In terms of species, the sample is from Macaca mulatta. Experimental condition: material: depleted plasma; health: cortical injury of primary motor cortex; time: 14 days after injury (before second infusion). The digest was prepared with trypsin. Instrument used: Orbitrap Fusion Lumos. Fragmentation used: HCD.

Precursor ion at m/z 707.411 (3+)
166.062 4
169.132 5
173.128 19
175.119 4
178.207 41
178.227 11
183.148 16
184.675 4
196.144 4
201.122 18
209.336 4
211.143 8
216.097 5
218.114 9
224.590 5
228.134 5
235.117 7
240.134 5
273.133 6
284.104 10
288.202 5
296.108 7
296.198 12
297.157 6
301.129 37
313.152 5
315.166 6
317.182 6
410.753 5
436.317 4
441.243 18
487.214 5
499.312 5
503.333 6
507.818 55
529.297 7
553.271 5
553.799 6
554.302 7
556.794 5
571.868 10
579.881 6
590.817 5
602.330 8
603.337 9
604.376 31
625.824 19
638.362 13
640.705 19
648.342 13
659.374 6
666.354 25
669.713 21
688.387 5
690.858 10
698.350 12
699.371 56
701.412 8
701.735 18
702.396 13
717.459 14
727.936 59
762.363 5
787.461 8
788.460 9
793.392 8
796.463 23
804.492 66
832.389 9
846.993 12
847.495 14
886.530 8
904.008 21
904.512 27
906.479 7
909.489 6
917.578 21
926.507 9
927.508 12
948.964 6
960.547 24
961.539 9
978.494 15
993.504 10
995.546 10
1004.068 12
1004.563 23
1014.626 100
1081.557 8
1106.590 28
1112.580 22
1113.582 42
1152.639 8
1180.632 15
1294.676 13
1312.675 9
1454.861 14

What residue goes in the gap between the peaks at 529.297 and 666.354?
That is a gap of 137.057, so it matches histidine (H) (residue mass 137.059).

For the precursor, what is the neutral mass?
2119.211 Da [(m/z − 1.00728) × 3].

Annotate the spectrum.
1014.626 [y9] | 804.492 [y7] | 727.936 [y13++] | 507.818 [y9++] | 604.376 [y5] | 1106.590 [b10] | 904.512 [y16++ isotope] | 666.354 [b6] | 960.547 [y17++] | 1004.563 [y18++ isotope] | 796.463 [y14++] | 904.008 [y16++] | 669.713 [y18+++] | 917.578 [y8] | 640.705 [y17+++] | 173.128 [a2] | 701.735 [p-NH3+++] | 201.122 [b2] | 441.243 [int. PSQK] | 183.148 [int. PL-CO] | 978.494 [b9] | 717.459 [y6] | 847.495 [y15++ isotope] | 1454.861 [y13] | 648.342 [b6-H2O] | 638.362 [a6] | 1004.068 [y18++] | 296.198 [b3-H2O] | 846.993 [y15++] | 995.546 [y18-NH3++] | 571.868 [y10++] | 787.461 [y7-NH3] | 602.330 [b11++] | 701.412 [p-H2O+++] | 211.143 [int. PL] | 235.117 [int. HP] | 554.302 [b10++ isotope] | 529.297 [b5] | 315.166 [int. SIN] | 503.333 [y4] | 553.799 [b10++] | 297.157 [int. SIN-H2O] | 313.152 [int. PSQ] | 228.134 [int. IN] | 216.097 [int. NT]

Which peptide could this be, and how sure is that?
LSINTHPSQKPLSITVRTK, 99%